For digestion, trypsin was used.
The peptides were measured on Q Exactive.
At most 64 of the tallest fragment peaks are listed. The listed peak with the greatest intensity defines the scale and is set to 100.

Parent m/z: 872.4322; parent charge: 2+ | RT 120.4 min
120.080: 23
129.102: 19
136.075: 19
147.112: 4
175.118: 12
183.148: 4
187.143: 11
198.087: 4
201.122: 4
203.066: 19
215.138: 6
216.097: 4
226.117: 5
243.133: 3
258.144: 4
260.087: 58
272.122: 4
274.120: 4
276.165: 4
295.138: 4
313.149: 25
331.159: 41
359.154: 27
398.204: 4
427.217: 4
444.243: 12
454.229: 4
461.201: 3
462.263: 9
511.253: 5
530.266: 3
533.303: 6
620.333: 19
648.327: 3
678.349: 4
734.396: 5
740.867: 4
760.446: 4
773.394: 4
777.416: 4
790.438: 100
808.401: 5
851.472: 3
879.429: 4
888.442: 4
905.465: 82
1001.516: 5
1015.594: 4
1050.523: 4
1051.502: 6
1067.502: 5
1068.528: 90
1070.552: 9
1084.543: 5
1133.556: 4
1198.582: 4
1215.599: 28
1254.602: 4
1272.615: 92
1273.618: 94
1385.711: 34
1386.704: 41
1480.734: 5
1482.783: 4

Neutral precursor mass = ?
1742.850 Da, where the mass equals 2 times (m/z − 1.00728).

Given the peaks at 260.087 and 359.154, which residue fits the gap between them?
The spacing of 99.067 matches valine (V), whose residue mass is 99.068.

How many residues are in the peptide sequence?
Peptide length = 17 residues.

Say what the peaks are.
120.08 (immonium F), 136.08 (immonium Y), 175.12 (y1), 201.12 (LS internal), 203.07 (b2), 258.14 (GLS internal), 260.09 (b3), 272.12 (DGV internal), 276.17 (y2), 331.16 (a4), 359.15 (b4), 454.23 (b5-H2O), 462.26 (y4), 511.25 (b6-H2O), 533.30 (y5), 620.33 (y6), 790.44 (y8), 888.44 (y9-NH3), 905.47 (y9), 1050.52 (y10-H2O), 1051.50 (y10-NH3), 1068.53 (y10), 1215.60 (y11), 1254.60 (y12-H2O), 1272.62 (y12), 1273.62 (y12 iso1), 1385.71 (y13), 1386.70 (y13 iso1)

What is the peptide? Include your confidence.
SDGVLGFYN(+0.98)GLSASVTR, probability 99%

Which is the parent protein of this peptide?
Protein HID1,Mitochondrial dicarboxylate carrier,Mitochondrial dicarboxylate transporter (MEDL_43904, A0A8S3TBQ1), residues 56 to 72.